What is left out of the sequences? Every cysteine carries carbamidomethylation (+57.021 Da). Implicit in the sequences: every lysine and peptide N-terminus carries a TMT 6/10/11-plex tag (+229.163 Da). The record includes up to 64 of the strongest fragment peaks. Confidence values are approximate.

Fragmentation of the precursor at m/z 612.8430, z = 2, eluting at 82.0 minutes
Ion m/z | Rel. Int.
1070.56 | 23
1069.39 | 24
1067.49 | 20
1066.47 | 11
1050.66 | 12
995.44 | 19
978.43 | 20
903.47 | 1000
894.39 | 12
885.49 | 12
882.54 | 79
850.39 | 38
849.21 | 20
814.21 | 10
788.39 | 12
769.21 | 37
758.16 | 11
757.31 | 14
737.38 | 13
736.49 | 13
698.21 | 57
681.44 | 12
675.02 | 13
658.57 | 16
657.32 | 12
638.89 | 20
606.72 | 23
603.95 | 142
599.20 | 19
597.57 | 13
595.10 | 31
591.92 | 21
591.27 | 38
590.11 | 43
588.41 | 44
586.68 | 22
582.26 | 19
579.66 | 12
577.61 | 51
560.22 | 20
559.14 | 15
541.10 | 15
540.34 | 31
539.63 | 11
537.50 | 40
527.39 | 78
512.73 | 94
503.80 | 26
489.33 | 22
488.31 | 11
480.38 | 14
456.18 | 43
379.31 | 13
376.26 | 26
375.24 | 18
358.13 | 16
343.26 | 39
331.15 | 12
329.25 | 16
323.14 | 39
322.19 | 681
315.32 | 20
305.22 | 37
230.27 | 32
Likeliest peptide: TGSISLDFR (prob. 98%)
Modified residues: only the fixed ones
Calculated mass: 1223.6713 Da
Mass error: +0.1 ppm
Bonds covered: 2 of 8
Observed mass: 1223.671 Da
Identified fragments:
y(2)-NH3	305.22
y(2)	322.19
b(4)	588.41
p-H2O++	603.95
b(7)	903.47

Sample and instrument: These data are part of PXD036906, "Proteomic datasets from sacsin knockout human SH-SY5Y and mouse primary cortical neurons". The sample originates from Mus musculus. The study asks how loss of sacsin, the protein mutated in the inherited cerebellar ataxia ARSACS, causes cellular deficits. Sacsin knockout and wild type human SH-SY5Y cells and mouse primary cortical neurons were profiled by proteome, phosphoproteome, kinome and surfaceome analyses. The single run here is a TMT-multiplexed primary neuron proteome search result that combines both genotypes. The proteins were cleaved with trypsin. Which fragmentation method? CID. Fragment masses are of low resolution, good to about 0.5 m/z.